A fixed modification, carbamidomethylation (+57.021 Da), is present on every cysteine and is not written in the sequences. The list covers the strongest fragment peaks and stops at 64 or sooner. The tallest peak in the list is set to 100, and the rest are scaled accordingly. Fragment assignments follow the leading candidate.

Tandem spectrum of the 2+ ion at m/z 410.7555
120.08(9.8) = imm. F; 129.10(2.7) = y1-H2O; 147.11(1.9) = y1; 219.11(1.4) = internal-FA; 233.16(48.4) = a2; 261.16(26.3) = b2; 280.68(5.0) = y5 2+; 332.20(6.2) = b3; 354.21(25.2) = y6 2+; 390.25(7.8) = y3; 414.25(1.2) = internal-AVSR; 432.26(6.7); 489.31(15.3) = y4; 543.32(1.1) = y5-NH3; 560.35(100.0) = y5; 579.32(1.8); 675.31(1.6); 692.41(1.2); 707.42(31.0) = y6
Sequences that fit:
* IFAVSRK (confidence 99%)
Mods: none
Theoretical neutral mass: 819.4967 Da
Precursor error: -0.3 ppm
Residues the ladder does not order: S5-R6

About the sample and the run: Ions fragmented via HCD. These are synthetic peptides, not a digest.